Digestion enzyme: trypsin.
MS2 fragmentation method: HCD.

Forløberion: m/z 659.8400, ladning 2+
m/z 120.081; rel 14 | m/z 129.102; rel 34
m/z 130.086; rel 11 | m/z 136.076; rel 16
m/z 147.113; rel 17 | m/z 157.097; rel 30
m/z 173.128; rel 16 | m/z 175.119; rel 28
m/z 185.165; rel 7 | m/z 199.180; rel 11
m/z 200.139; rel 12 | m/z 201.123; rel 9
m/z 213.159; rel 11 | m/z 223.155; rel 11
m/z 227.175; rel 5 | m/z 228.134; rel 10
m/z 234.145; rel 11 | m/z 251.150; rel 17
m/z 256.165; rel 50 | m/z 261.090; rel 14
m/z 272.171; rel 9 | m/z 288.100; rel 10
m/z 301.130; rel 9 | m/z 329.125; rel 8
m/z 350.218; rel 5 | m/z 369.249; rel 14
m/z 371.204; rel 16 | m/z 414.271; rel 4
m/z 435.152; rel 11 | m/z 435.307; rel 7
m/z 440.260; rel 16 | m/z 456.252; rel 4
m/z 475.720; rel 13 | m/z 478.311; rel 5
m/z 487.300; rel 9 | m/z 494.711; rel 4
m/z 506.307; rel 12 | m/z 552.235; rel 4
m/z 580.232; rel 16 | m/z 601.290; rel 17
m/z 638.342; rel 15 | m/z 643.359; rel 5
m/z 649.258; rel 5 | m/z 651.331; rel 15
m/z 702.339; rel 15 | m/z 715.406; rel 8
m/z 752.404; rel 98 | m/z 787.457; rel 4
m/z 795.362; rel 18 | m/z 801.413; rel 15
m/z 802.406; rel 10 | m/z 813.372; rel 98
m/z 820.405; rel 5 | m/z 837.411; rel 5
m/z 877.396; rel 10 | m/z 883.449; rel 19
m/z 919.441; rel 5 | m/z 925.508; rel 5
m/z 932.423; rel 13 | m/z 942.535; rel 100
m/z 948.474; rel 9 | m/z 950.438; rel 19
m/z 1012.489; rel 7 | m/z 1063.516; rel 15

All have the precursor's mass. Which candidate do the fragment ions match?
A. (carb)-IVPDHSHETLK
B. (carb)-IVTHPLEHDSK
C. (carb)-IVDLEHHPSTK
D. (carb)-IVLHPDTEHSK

D fits best. Matched b and y ions by option: 4 for A, 5 for B, 5 for C and 13 for D.

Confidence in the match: almost certain, 99%
Marked peaks: 129.102 a1 | 130.086 y1-NH3 | 147.113 y1 | 157.097 b1 | 185.165 int(VL-CO) | 213.159 int(VL) | 223.155 int(LH-CO) | 234.145 y2 | 251.150 int(LH) | 256.165 b2 | 350.218 int(VLH) | 369.249 b3 | 371.204 y3 | 475.720 y8(2+) | 478.311 a4 | 506.307 b4 | 580.232 int(PDTEH) | 601.290 y5 | 651.331 precursor-NH3(2+) | 795.362 y7-H2O | 813.372 y7 | 932.423 y8-H2O | 948.474 b8 | 950.438 y8 | 1063.516 y9